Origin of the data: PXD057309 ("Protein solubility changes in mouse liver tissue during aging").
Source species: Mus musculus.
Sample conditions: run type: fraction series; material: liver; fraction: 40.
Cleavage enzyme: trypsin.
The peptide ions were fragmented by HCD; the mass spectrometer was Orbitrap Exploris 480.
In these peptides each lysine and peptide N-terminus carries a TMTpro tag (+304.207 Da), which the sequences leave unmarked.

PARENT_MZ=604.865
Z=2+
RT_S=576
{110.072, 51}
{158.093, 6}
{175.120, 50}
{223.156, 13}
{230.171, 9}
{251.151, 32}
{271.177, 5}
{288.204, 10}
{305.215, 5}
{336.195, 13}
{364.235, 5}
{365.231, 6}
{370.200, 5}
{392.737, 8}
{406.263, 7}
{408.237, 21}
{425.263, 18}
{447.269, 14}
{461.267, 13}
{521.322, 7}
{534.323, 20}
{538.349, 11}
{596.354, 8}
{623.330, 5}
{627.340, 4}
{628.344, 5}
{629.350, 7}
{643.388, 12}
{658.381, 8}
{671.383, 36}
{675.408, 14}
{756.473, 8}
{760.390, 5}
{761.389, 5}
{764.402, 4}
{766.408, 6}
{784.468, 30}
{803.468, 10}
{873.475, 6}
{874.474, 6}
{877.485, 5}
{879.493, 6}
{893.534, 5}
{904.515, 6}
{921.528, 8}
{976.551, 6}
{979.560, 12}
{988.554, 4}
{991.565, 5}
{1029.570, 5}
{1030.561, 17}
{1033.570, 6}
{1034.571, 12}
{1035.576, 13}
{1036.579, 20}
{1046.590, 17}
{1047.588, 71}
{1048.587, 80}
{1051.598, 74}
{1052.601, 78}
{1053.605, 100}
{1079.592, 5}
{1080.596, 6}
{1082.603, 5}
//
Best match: TQHLHLR
Match probability: 99%
Theoretical neutral mass: 1207.7110 Da
Matched intensity: 35%
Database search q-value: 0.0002
Order taken from the database: none
Fragment annotation: 175.120 y1, 288.204 y2, 425.263 y3, 538.349 y4, 675.408 y5, 803.468 y6, 406.263 b1, 534.323 b2, 671.383 b3, 784.468 b4, 392.737 b4^2, 921.528 b5, 461.267 b5^2, 158.093 y1-NH3, 271.177 y2-NH3, 408.237 y3-NH3, 521.322 y4-NH3, 658.381 y5-NH3, 643.388 a3, 756.473 a4, 893.534 a5, 596.354 parent-NH3^2, 364.235 internal LHL, 110.072 imm(H), 305.215 cleaved tag